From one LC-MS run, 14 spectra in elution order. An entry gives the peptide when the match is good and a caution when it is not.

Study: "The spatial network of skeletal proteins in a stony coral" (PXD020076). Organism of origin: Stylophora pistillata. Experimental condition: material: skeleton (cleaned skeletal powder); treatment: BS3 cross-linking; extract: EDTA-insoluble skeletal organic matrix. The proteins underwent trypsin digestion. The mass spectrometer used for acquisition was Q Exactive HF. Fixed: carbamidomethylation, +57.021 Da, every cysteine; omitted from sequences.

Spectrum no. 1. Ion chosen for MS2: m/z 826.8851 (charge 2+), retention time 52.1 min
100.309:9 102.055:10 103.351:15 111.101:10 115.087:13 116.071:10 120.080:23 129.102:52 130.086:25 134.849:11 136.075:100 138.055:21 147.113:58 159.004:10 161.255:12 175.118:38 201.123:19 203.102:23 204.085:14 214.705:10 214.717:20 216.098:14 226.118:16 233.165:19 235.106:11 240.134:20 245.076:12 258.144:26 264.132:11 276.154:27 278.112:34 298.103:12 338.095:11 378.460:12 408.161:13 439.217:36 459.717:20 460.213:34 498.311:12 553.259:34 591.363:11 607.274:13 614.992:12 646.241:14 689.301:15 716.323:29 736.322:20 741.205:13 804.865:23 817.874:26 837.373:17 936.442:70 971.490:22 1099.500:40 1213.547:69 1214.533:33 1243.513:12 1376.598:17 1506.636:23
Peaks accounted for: 147.113 y1 +K, 276.154 y2 +E, 439.217 y3 +Y, 553.259 y4 +N, 716.323 y5 +Y, 460.213 b4, 607.274 b5 +F, 736.322 b6 +E, 837.373 b7 +T, 936.442 b8 +V, 1099.500 b9 +Y, 1213.547 b10 +N, 1376.598 b11 +Y, 129.102 y1-18, 130.086 y1-17, 258.144 y2-18, 689.301 y11-17^2, 459.717 b8-18^2, 817.874 parent-17^2, 201.123 internal-TV, 278.112 internal-YN, 102.055 imm E, 120.080 imm F, 136.075 imm Y
Proposed sequence: TRSDFETVYNYEK at M+1
ID confidence: 99%
Alternative assignments: none
Calculated monoisotopic mass: 1650.7526 Da
Share of listed intensity explained: 60%
Neutral mass: 1651.756 Da (M+1 peak)

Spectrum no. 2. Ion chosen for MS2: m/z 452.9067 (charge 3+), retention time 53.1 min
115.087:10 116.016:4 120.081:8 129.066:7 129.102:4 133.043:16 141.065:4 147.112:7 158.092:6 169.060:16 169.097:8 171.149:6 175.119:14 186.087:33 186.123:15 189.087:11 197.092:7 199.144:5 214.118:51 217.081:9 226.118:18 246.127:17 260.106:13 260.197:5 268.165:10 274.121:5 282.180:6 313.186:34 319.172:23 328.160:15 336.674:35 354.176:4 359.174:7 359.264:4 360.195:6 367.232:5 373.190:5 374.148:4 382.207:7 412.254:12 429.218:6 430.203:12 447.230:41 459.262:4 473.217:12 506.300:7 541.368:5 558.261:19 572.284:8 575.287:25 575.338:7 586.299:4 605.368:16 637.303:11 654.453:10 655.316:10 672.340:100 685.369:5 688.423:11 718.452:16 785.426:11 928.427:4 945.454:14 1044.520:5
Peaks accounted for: 175.119 y1 +R, 319.172 y3 +GS, 447.230 y4 +Q, 575.287 y5 +Q, 672.340 y6 +P, 336.674 y6^2, 785.426 y7 +L, 945.454 y8 +C, 1044.520 y9 +V, 214.118 b2 +VN, 313.186 b3 +V, 412.254 b4 +V, 572.284 b5 +C, 685.369 b6 +L, 158.092 y1-17, 429.218 y4-18, 430.203 y4-17, 558.261 y5-17, 655.316 y6-17, 328.160 y6-17^2, 928.427 y8-17, 197.092 b2-17, 186.123 a2, 171.149 internal-VV-28, 186.087 internal-QG, 199.144 internal-VV, 226.118 internal-PQ, 246.127 internal-CL-28, 260.106 internal-VC, 274.121 internal-CL, 354.176 internal-PQQ, 359.174 internal-VVC, 373.190 internal-VCL, 473.217 internal-NVVC, 133.043 imm C(cam)
Proposed sequence: VNVVCLPQQGSR
ID confidence: 75%
Alternative assignments: none
Neutral mass: 1355.698 Da

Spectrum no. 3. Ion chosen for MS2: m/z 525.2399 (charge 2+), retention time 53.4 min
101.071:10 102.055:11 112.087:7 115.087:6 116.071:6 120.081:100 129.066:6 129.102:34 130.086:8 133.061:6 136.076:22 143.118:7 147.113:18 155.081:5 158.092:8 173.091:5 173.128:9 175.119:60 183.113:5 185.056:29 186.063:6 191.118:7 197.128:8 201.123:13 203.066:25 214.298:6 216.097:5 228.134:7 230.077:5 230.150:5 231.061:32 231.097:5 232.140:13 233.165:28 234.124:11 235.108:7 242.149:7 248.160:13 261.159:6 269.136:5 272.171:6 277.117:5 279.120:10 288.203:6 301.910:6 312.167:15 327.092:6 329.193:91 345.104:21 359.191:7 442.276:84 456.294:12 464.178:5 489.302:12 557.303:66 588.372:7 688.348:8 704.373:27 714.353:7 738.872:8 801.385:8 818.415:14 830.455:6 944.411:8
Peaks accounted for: 175.119 y1 +R, 232.140 y2 +G, 329.193 y3 +P, 442.276 y4 +L, 557.303 y5 +D, 704.373 y6 +F, 818.415 y7 +N, 231.061 b2 +DD, 345.104 b3 +N, 158.092 y1-17, 312.167 y3-17, 801.385 y7-17, 327.092 b3-18, 203.066 a2, 155.081 internal-PG, 230.077 internal-DN, 112.087 imm R-17, 120.081 imm F
Proposed sequence: DDNFDLPGR at M+1
ID confidence: 99%
Alternative assignments: none
Calculated monoisotopic mass: 1047.4621 Da
Share of listed intensity explained: 58%
Protein match: Renin receptor (ATP6AP2, A0A2B4RYV7)
Neutral mass: 1048.465 Da (M+1 peak)

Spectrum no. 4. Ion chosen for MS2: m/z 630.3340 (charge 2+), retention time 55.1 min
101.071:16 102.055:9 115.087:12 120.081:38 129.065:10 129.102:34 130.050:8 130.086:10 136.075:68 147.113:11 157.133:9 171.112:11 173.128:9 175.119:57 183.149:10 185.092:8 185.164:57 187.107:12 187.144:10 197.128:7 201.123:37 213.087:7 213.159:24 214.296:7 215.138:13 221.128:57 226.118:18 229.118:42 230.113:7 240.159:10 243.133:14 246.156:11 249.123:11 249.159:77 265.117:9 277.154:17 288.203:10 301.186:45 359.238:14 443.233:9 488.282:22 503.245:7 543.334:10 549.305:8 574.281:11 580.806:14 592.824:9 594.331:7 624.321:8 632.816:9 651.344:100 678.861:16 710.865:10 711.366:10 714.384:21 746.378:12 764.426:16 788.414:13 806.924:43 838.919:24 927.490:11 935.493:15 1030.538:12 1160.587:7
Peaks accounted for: 147.113 y1 +K, 301.186 y3 +PG, 503.245 y5 +SD, 574.281 y6 +A, 788.414 y8 +TI, 1030.538 y10 +LE, 229.118 b2 +VE, 129.102 y1-18, 130.086 y1-17, 187.107 y2-17, 201.123 a2, 102.055 imm E
Proposed sequence: VELETIASDPGK at M+1
ID confidence: 99%
Alternative assignments: none
Calculated monoisotopic mass: 1257.6452 Da
Share of listed intensity explained: 19%
Protein match: Collagen alpha-4(VI) chain (Col6a4, A0A2B4RH85)
Neutral mass: 1258.653 Da (M+1 peak)

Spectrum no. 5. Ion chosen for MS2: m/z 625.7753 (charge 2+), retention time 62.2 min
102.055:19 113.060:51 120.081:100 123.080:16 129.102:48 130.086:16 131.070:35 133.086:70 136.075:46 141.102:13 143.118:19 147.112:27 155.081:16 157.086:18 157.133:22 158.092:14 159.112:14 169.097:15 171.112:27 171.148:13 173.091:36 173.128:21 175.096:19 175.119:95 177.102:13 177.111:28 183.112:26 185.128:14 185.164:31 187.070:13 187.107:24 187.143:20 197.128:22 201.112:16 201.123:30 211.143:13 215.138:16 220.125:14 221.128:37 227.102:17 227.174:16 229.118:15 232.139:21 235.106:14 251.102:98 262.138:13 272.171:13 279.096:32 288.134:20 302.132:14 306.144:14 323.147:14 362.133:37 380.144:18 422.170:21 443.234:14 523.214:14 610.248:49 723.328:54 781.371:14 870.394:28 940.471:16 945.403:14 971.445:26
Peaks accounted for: 147.112 y1 +K, 262.138 y2 +D, 422.170 y3 +C, 523.214 y4 +T, 610.248 y5 +S, 723.328 y6 +L, 870.394 y7 +F, 971.445 y8 +T, 279.096 b2 +DY, 380.144 b3 +T, 129.102 y1-18, 130.086 y1-17, 362.133 b3-18, 251.102 a2, 120.081 imm F, 136.075 imm Y
Proposed sequence: DYTFLSTCDK at M+1
ID confidence: 99%
Alternative assignments: none
Calculated monoisotopic mass: 1248.5333 Da
Share of listed intensity explained: 37%
Protein match: Disintegrin and metalloproteinase domain-containing protein 9 (ADAM9, A0A2B4RAW4)
Neutral mass: 1249.536 Da (M+1 peak)

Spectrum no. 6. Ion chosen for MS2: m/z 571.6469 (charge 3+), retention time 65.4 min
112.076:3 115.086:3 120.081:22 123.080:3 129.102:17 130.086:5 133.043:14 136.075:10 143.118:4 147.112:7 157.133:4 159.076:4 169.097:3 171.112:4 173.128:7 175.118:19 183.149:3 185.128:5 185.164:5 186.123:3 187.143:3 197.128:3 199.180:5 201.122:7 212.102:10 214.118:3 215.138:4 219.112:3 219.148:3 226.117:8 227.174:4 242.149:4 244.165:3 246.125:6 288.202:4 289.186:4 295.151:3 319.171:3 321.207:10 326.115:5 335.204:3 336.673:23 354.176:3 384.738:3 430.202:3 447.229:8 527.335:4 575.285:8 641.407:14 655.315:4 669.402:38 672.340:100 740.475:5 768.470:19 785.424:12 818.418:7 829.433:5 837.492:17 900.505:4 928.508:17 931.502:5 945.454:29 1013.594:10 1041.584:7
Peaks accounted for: 175.118 y1 +R, 319.171 y3 +GS, 447.229 y4 +Q, 575.285 y5 +Q, 672.340 y6 +P, 336.673 y6^2, 785.424 y7 +L, 945.454 y8 +C, 201.122 b2 +SL, 669.402 b6, 335.204 b6^2, 768.470 b7 +V, 384.738 b7^2, 928.508 b8 +C, 1041.584 b9 +L, 430.202 y4-17, 655.315 y6-17, 173.128 a2, 641.407 a6, 740.475 a7, 900.505 a8, 1013.594 a9, 186.123 internal-VN-28, 214.118 internal-VN, 226.117 internal-PQ, 354.176 internal-PQQ, 133.043 imm C(cam)
Proposed sequence: SLRVNVVCLPQQGSR
ID confidence: 75%
Alternative assignments: none
Neutral mass: 1711.919 Da

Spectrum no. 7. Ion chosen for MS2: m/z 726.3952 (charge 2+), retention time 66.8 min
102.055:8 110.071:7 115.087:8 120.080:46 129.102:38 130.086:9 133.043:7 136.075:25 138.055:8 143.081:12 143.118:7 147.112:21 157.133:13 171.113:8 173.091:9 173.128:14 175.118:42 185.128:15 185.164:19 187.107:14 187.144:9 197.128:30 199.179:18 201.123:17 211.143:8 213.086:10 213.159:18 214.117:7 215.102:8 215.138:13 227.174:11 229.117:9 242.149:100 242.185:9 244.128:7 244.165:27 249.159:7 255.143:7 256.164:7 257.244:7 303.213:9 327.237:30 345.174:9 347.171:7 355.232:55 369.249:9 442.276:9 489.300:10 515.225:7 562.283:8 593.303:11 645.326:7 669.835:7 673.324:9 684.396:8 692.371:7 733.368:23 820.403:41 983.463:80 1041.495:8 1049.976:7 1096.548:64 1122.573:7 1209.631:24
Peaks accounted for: 147.112 y1 +K, 489.300 y4 +TQL, 733.368 y6 +DE, 820.403 y7 +S, 983.463 y8 +Y, 1096.548 y9 +I, 1209.631 y10 +I, 143.081 b2 +AA, 242.149 b3 +V, 355.232 b4 +I, 129.102 y1-18, 130.086 y1-17, 242.185 y2-18, 115.087 a2, 327.237 a4, 143.118 internal-AV-28, 171.113 internal-AV, 185.164 internal-VI-28, 199.179 internal-II-28, 213.159 internal-VI, 227.174 internal-II, 102.055 imm E, 136.075 imm Y
Proposed sequence: AAVIIYSDETQLK at M+1
ID confidence: 99%
Alternative assignments: none
Calculated monoisotopic mass: 1449.7715 Da
Share of listed intensity explained: 57%
Protein match: Collagen alpha-3(VI) chain (COL6A3, A0A2B4RUX8)
Neutral mass: 1450.776 Da (M+1 peak)

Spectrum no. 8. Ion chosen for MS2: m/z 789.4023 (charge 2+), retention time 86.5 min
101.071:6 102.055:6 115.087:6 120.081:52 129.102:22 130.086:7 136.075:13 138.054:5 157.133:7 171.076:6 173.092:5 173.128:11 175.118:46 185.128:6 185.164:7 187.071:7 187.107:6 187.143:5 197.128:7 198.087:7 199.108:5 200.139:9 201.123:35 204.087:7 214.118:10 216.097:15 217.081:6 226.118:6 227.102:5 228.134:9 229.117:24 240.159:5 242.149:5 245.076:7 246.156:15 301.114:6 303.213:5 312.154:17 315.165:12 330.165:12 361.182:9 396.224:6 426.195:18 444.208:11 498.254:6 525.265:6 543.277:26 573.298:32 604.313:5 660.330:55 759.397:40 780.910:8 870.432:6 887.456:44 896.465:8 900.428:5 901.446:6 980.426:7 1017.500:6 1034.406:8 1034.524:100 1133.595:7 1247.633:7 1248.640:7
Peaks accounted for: 175.118 y1 +R, 246.156 y2 +A, 573.298 y5 +PTE, 660.330 y6 +S, 759.397 y7 +V, 887.456 y8 +Q, 1034.524 y9 +F, 1133.595 y10 +V, 1247.633 y11 +N, 229.117 b2 +DL, 330.165 b3 +T, 444.208 b4 +N, 543.277 b5 +V, 870.432 y8-17, 1017.500 y9-17, 312.154 b3-18, 426.195 b4-18, 525.265 b5-18, 201.123 a2, 187.107 internal-VS, 198.087 internal-TN-18, 199.108 internal-PT, 200.139 internal-QV-28, 214.118 internal-NV, 216.097 internal-TN, 228.134 internal-QV, 315.165 internal-TNV, 101.071 imm Q, 102.055 imm E, 120.081 imm F, 1248.640 y11 iso1
Proposed sequence: DLTNVFQVSPTEAR at M+1
ID confidence: 99%
Alternative assignments: none
Calculated monoisotopic mass: 1575.7893 Da
Share of listed intensity explained: 74%
Protein match: Collagen alpha-3(VI) chain (COL6A3, A0A2B4RUX8)
Neutral mass: 1576.790 Da (M+1 peak)

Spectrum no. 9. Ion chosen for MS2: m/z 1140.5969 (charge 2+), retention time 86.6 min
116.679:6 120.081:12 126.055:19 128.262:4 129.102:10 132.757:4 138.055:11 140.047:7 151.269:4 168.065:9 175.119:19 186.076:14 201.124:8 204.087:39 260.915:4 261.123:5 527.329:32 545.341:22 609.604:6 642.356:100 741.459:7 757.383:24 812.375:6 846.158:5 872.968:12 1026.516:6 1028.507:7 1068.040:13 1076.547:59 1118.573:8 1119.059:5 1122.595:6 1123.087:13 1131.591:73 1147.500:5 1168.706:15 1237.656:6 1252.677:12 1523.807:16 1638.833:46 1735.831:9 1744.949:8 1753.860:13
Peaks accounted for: 812.375 y8, 1026.516 y10 +LT, 1252.677 y12 +LI, 1523.807 y14 +RD, 1638.833 y15 +D, 1753.860 y16 +N[Deamidated], 527.329 b5, 642.356 b6 +N[Deamidated], 757.383 b7 +D, 1028.507 b9 +RD, 872.968 b15^2, 129.102 y1-18, 1237.656 b11-17, 1131.591 parent-18^2, 120.081 imm F
Proposed sequence: VLTGRN[Deamidated]DRDLILTFETSSGGK
ID confidence: 90%
Alternative assignments: none
Calculated monoisotopic mass: 2279.1757 Da
Mass error: +1.5 ppm
Share of listed intensity explained: 53%
Protein match: Matrilin-3 (MATN3, A0A2B4SV97)
Neutral mass: 2279.179 Da

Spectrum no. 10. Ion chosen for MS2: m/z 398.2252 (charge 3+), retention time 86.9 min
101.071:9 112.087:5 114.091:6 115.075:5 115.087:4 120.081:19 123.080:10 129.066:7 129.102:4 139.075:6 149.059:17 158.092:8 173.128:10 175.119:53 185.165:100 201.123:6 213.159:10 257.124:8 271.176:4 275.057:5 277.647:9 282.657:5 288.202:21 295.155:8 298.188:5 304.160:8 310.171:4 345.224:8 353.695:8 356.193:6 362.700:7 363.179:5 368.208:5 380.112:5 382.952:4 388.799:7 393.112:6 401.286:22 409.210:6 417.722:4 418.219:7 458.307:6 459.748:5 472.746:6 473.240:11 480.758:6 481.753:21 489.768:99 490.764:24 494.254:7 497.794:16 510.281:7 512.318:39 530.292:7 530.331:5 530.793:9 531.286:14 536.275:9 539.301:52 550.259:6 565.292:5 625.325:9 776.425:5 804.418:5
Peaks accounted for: 175.119 y1 +R, 288.202 y2 +I, 401.286 y3 +L, 277.647 y4^2 +E[Cation:Al], 625.325 y5 +A, 362.700 y6^2 +V, 213.159 b2 +LV, 158.092 y1-17, 271.176 y2-17, 536.275 y4-18, 304.160 y5-18^2, 353.695 y6-18^2, 417.722 y7-18^2, 418.219 y7-17^2, 481.753 y9-18^2, 531.286 y10-18^2, 185.165 a2, 129.066 internal-GA, 257.124 internal-GAQ, 356.193 internal-VGAQ, 101.071 imm Q, 112.087 imm R-17
Proposed sequence: LVGAQVAELIR with an aluminium ion in place of three protons (+23.958 Da) (unlocalised)
ID confidence: 90%
Alternative assignments: none
Protein match: Inactive pancreatic lipase-related protein 1 (Pnliprp1, A0A2B4SNE4)
Neutral mass: 1191.654 Da

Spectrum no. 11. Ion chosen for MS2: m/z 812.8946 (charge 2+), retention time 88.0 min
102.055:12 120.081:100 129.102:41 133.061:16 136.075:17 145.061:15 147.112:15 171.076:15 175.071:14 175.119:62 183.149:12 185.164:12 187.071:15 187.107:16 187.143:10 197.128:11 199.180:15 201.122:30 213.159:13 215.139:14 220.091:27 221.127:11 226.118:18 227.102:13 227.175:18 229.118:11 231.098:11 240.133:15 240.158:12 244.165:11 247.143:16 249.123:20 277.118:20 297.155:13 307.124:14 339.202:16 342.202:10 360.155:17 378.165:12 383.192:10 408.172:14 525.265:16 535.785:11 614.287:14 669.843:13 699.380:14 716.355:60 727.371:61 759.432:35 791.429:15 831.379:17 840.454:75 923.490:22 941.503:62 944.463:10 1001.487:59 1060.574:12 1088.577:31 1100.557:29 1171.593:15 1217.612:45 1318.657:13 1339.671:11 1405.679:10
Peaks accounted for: 133.061 y2 +GG, 220.091 y3 +S, 307.124 y4 +S, 408.172 y5 +T, 614.287 b5, 727.371 b6 +I, 840.454 b7 +L, 941.503 b8 +T, 1088.577 b9 +F, 1217.612 b10 +E, 1318.657 b11 +T, 1405.679 b12 +S, 923.490 b8-18, 535.785 b9-18^2, 699.380 a6, 1060.574 a9, 342.202 internal-DLI, 360.155 internal-TFE-18, 378.165 internal-TFE, 102.055 imm E, 120.081 imm F
Proposed sequence: NDRDLILTFETSSGG
ID confidence: 99%
Alternative assignments: none
Calculated monoisotopic mass: 1623.7740 Da
Mass error: +0.4 ppm
Share of listed intensity explained: 42%
Protein match: Matrilin-3 (MATN3, A0A2B4SV97)
Neutral mass: 1623.775 Da
Peptide ends: one end was not made by the enzyme

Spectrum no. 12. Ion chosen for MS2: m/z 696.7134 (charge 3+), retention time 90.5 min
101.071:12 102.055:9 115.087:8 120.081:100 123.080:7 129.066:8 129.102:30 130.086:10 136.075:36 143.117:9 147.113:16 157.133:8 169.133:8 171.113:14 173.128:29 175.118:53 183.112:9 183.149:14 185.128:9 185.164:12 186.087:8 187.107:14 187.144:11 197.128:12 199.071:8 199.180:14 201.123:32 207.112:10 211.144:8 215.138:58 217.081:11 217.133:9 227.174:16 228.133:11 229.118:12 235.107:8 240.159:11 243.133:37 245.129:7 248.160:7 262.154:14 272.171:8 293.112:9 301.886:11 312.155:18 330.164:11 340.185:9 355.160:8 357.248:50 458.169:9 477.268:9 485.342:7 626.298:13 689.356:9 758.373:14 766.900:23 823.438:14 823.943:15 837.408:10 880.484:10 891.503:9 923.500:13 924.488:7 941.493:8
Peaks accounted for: 147.113 y1 +K, 357.248 y3 +PL, 485.342 y4 +K, 766.900 y14^2, 823.438 y15^2 +L, 923.500 y17^2 +SL, 243.133 b2 +LQ[Deamidated], 330.164 b3 +S, 129.102 y1-18, 130.086 y1-17, 891.503 y17-64^2, 312.155 b3-18, 215.138 a2, 102.055 imm E, 823.943 y15^2 iso1
Proposed sequence: LQ[Deamidated]SLLTDESAM[Oxidation]GNILKPLK
ID confidence: 70%
Alternative assignments: none
Neutral mass: 2087.118 Da

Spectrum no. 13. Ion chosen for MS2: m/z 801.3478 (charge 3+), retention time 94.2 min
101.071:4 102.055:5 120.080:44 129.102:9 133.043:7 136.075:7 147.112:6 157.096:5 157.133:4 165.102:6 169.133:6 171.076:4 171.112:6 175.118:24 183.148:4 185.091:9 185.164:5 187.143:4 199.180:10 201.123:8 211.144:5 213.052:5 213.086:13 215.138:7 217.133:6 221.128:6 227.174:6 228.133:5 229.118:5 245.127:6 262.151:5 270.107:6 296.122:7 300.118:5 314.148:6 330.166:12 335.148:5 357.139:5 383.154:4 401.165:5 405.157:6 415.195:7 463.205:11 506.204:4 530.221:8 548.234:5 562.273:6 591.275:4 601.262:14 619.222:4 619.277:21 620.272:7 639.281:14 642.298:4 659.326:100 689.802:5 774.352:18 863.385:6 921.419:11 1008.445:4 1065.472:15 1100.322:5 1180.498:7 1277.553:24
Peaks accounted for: 175.118 y1 +R, 335.148 y2 +C, 463.205 y3 +Q, 562.273 y4 +V, 659.326 y5 +P, 330.166 y5^2, 774.352 y6 +D, 921.419 y7 +F, 1008.445 y8 +S, 1065.472 y9 +G, 1180.498 y10 +D, 1277.553 y11 +P, 639.281 y11^2, 689.802 y12^2 +T, 185.091 b2 +SP, 300.118 b3 +D, 401.165 b4 +T, 548.234 b5 +F, 863.385 b8 +APF, 642.298 y5-17, 383.154 b4-18, 530.221 b5-18, 601.262 b6-18, 157.096 a2, 213.086 internal-PD, 217.133 internal-PF-28, 228.133 internal-VQ, 245.127 internal-PF, 270.107 internal-PDG, 357.139 internal-PDGS, 405.157 internal-PFC, 506.204 internal-PFCT, 101.071 imm Q, 120.080 imm F, 133.043 imm C(cam)
Proposed sequence: SPDTFAPFCTPDGSFDPVQCR at M+1
ID confidence: 99%
Alternative assignments: none
Calculated monoisotopic mass: 2400.0151 Da
Share of listed intensity explained: 70%
Protein match: Collagen alpha-4(VI) chain (Col6a4, A0A2B4RH85)
Neutral mass: 2401.022 Da (M+1 peak)

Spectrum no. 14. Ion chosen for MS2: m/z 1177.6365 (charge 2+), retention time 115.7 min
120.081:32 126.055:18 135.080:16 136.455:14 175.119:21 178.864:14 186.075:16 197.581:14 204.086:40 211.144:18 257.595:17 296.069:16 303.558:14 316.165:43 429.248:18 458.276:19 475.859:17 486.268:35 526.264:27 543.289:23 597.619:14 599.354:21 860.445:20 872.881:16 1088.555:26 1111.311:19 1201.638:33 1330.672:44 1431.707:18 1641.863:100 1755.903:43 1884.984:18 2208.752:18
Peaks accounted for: -
Proposed sequence: unidentified
Neutral mass: 2353.258 Da